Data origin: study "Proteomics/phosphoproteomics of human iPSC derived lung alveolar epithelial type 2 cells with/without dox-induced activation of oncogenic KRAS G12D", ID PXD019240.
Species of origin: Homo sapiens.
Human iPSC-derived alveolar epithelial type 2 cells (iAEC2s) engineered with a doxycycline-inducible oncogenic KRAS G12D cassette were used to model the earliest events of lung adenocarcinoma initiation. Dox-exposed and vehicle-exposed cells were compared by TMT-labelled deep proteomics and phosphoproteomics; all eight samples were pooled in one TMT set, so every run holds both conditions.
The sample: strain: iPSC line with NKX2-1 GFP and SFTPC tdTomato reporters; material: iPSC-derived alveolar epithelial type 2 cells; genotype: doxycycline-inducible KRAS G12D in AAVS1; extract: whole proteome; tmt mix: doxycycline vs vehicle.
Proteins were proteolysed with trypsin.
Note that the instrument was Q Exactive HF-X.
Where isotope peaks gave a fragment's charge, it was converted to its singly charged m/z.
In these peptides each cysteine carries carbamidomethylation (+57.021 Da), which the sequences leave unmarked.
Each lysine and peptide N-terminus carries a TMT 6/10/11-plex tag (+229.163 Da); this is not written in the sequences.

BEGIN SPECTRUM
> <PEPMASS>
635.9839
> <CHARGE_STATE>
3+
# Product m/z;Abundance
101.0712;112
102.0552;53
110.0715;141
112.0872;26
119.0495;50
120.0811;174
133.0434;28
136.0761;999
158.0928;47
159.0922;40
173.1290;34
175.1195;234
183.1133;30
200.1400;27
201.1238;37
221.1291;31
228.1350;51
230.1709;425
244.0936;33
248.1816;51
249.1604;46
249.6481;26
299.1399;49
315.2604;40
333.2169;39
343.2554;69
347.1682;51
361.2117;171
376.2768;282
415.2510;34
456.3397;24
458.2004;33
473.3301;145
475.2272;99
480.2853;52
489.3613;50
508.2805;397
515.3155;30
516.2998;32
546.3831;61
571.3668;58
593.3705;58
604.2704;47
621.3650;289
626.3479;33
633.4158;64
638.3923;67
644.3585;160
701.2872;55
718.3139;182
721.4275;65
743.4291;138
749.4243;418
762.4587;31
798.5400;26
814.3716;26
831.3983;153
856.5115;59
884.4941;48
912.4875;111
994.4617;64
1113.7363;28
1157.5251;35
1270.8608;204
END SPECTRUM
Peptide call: MFLQYYLNEQGDR 0.99
PTMs: only the fixed ones
Theoretical neutral mass: 1904.9294 Da
Precursor mass error: +0.3 ppm
Share of listed intensity explained: 68%
Backbone bonds with an ion: 11 of 12
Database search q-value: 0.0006
Source protein: H/ACA ribonucleoprotein complex subunit 3 (NOP10, Q9NPE3)
Protein's organism: Homo sapiens
Measured neutral mass: 1904.930 Da
Stretches of unproven order: G11-D12
Fragment ions: 101.0712 -> Q immonium | 102.0552 -> E immonium | 112.0872 -> R-NH3 immonium | 120.0811 -> F immonium | 136.0761 -> Y immonium | 158.0928 -> y1-NH3 | 175.1195 -> y1 | 200.1400 -> int(LN-CO) | 228.1350 -> int(LN) | 230.1709 -> tag ion | 244.0936 -> int(NE) | 333.2169 -> a1 | 347.1682 -> y3 | 361.2117 -> b1 | 458.2004 -> y4-NH3 | 475.2272 -> y4 | 480.2853 -> a2 | 508.2805 -> b2 | 593.3705 -> a3 | 604.2704 -> y5 | 621.3650 -> b3 | 701.2872 -> y6-NH3 | 718.3139 -> y6 | 721.4275 -> a4 | 749.4243 -> b4 | 814.3716 -> y7-NH3 | 831.3983 -> y7 | 884.4941 -> a5 | 912.4875 -> b5 | 994.4617 -> y8 | 1157.5251 -> y9